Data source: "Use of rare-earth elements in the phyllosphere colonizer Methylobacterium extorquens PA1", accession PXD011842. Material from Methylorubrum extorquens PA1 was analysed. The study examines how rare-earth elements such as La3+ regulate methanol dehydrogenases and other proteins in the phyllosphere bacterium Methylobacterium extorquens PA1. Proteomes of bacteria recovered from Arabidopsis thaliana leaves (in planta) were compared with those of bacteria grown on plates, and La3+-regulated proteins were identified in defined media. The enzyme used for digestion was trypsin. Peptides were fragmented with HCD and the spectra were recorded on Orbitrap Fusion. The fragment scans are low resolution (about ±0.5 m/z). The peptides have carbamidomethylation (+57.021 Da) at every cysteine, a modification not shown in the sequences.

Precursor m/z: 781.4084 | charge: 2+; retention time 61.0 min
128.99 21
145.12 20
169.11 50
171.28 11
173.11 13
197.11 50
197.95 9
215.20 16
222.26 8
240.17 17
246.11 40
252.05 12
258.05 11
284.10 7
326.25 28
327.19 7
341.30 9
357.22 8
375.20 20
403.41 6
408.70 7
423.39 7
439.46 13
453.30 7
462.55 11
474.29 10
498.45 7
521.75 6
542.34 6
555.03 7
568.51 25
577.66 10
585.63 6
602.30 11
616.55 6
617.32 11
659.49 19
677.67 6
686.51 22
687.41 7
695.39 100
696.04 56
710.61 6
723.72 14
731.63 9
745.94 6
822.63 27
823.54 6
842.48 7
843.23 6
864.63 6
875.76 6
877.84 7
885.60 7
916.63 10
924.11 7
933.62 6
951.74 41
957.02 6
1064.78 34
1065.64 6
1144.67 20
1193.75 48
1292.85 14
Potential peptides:
1) ATPVELEYGQVEKV (very strong, 99%)
Chemical formula: C70H112N16O24; Calculated monoisotopic mass: 1560.8035 Da; Share of listed intensity explained: 46%; Bond coverage: 12 of 13; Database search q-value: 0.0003; Protein: Transcription termination/antitermination protein NusG (nusG, A0A1S1P0P0); Taxon: Methylorubrum extorquens; Neutral mass: 1560.802 Da
Peak annotations: y12²⁺ at 695.39; y10 at 1193.75; y8 at 951.74; y2 at 246.11; y9 at 1064.78; y7 at 822.63; y12-H2O²⁺ at 686.51; y3 at 375.20; a2 at 145.12; y6 at 659.49; y11 at 1292.85; b2 at 173.11; y5 at 602.30; y4 at 474.29; a4 at 341.30; y3-H2O at 357.22; b8-H2O at 885.60; b5 at 498.45; y8-H2O at 933.62; y7 isotope at 823.54; y13²⁺ at 745.94; y9 isotope at 1065.64